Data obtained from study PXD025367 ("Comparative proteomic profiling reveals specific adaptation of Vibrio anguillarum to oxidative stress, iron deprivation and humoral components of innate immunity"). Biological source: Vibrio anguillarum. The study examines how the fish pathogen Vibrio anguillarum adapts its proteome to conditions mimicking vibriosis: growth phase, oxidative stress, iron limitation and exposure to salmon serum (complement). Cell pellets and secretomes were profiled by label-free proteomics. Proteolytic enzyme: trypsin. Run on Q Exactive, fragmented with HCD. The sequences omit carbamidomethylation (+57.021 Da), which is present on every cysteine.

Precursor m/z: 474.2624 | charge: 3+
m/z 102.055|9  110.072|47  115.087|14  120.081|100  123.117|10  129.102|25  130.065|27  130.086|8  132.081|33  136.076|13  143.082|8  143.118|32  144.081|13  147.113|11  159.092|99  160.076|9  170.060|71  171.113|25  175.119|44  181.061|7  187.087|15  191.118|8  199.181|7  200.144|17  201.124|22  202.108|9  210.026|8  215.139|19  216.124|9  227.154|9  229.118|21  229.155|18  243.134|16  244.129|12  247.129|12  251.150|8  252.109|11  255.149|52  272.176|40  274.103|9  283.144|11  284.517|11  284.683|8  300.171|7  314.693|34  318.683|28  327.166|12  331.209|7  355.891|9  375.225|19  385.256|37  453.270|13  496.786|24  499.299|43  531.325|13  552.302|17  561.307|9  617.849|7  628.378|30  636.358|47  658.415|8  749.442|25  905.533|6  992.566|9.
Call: WLESGVLHNPLR 99%
Elemental formula: C65H101N19O17
Theoretical neutral mass: 1419.7623 Da
Mass error: +2.2 ppm
Share of listed intensity explained: 41%
Bonds covered: 9 of 11
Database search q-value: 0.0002
Protein: GNAT family N-acetyltransferase (orf24x0, O31008)
Species: Vibrio anguillarum
Observed mass: 1419.765 Da
Order not fixed by the main ion series: G5-V6, P10-L11
Marked peaks:
  175.119 y1
  385.256 y3
  499.299 y4
  636.358 y5
  318.683 y5^2+
  749.442 y6
  375.225 y6^2+
  905.533 y8
  453.270 y8^2+
  992.566 y9
  496.786 y9^2+
  561.307 y10^2+
  617.849 y11^2+
  300.171 b2
  552.302 y10-H2O^2+
  272.176 a2
  244.129 int. SGV
  274.103 int. ESG
  102.055 Imm-E
  110.072 Imm-H
  159.092 Imm-W